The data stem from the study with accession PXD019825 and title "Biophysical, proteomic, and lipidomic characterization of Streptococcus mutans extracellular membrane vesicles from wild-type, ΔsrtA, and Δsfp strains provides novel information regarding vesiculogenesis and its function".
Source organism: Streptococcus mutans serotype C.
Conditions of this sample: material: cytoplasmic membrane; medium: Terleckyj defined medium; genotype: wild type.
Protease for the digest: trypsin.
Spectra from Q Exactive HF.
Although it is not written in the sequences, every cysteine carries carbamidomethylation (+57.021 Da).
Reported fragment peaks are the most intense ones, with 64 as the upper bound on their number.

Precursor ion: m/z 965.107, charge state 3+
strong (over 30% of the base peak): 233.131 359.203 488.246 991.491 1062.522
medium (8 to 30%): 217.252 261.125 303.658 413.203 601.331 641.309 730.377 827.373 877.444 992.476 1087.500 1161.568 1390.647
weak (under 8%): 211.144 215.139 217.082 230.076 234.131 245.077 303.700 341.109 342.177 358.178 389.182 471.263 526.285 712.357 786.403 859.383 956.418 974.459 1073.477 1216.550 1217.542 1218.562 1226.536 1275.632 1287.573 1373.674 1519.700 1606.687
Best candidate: M[Oxidation]LPISDLDADEASEDNVANFELEPSR (99%)
Mods: oxidation on M1
Molecular formula: C121H189N31O49S
Theoretical neutral mass: 2892.2971 Da
Explained intensity: 78%
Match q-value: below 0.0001
Taxon: Streptococcus mutans
Order not shown by the fragments: M1-L2, S5-L7, D8-D10, N16-V17, P24-R26
Annotation: LP internal 211.14; SE internal 217.08; DN internal 230.08; a(2) 233.13; DE internal 245.08; b(2) 261.13; y(3)-NH3 342.18; b(3) 358.18; y(3) 359.20; PISD internal 413.20; b(4) 471.26; y(4) 488.25; PISDL internal 526.29; y(5) 601.33; PISDLD internal 641.31; y(6)-H2O 712.36; y(6) 730.38; b(7) 786.40; y(7) 877.44; y(8)-NH3 974.46; y(8) 991.49; y(9) 1062.52; b(10) 1087.50; b(11) 1216.55; y(11) 1275.63; b(12) 1287.57; y(12) 1390.65; y(13) 1519.70